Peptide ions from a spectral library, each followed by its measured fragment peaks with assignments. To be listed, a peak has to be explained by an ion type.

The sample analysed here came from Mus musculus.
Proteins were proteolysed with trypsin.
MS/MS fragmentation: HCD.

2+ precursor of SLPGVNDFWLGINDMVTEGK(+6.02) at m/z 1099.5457
1069.527;100 [y10]
483.220;77 [internal-PGVND]
440.244;74 [y4]
1182.610;58 [y11]
999.489;49 [y18++]
899.424;47 [y8]
155.081;45 [internal-PG]
210.154;40 [y2]
368.192;39 [internal-PGVN]
1368.692;36 [y12]
254.150;35 [internal-PGV]
670.353;25 [y6]
173.129;24 [a2]
539.313;22 [y5]
630.289;20 [internal-PGVNDF]
321.185;17 [y3-H2O]
1515.757;17 [y13]
339.197;17 [y3]
377.145;16 [internal-NDF]
135.122;16 [y1-H2O]
785.381;15 [y7]
1012.507;14 [y9]
201.123;13 [b2]
1744.826;12 [y15]
192.144;10 [y2-H2O]
120.081;10 [imm(F)]
563.224;8 [internal-NDFW]
337.187;8 [b4-H2O]
159.092;8 [imm(W)]
355.198;8 [b4]
153.133;8 [y1]
990.975;8 [y18-NH3++]
1630.783;7 [y14]
426.270;4 [a5]
136.106;4 [y1-NH3]
436.257;4 [b5-H2O]
343.161;4 [internal-IND]
400.183;4 [internal-GIND]
230.077;4 [internal-ND]
104.053;4 [imm(M)]
1052.508;4 [y10-NH3]
454.266;4 [b5]
361.118;3 [internal-NDM]
460.188;3 [internal-NDMV]
812.388;3 [b8-H2O]
882.391;2 [y8-NH3]
Est. probability: 99%